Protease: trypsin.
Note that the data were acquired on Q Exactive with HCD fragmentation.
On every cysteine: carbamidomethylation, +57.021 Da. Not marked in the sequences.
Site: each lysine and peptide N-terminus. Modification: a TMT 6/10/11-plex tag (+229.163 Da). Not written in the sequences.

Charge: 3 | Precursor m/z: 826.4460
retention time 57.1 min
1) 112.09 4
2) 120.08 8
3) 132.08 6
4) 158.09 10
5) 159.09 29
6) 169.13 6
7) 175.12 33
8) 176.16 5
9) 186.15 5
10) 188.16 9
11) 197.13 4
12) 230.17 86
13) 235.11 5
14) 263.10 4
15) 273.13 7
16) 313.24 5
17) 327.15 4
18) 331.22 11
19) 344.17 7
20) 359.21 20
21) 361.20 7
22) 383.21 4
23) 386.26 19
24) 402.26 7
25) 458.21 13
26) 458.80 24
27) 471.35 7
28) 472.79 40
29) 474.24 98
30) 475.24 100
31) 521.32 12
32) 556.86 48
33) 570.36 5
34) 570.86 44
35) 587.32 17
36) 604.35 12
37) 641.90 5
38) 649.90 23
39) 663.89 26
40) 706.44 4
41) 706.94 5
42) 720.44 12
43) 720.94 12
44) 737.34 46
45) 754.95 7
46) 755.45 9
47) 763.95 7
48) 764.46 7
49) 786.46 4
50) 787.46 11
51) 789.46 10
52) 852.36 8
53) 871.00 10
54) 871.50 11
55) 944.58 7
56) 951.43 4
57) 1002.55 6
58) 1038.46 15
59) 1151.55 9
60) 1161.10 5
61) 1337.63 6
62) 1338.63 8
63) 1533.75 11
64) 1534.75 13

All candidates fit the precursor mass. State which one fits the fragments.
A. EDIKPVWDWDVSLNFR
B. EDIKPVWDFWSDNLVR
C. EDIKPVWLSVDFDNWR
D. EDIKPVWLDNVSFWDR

It is C, EDIKPVWLSVDFDNWR.

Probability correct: 99%
Fragment matches: {"112.09": "imm. R-NH3", "120.08": "imm. F", "158.09": "y1-NH3+", "159.09": "imm. W", "169.13": "PV-CO internal", "175.12": "y1+", "197.13": "PV internal", "230.17": "intact tag", "235.11": "DF-CO internal", "263.10": "DF internal", "331.22": "a1+", "344.17": "y2-NH3+", "359.21": "b1+", "361.20": "y2+", "383.21": "PVW internal", "458.21": "y3-NH3+", "471.35": "IK internal", "472.79": "b4++", "474.24": "b2+", "475.24": "y3+", "521.32": "b5++", "570.86": "b6++", "587.32": "b3+", "663.89": "b7++", "720.44": "b8++", "720.94": "b8++ 13C", "737.34": "y5+", "754.95": "b9-H2O++", "755.45": "b9-H2O++ 13C", "763.95": "b9++", "764.46": "b9++ 13C", "852.36": "y6+", "871.00": "b11++", "871.50": "b11++ 13C", "944.58": "b4+", "951.43": "y7+", "1002.55": "y14++", "1038.46": "y8+", "1151.55": "y9+", "1337.63": "y10+", "1338.63": "y10+ 13C", "1533.75": "y12+", "1534.75": "y12+ 13C"}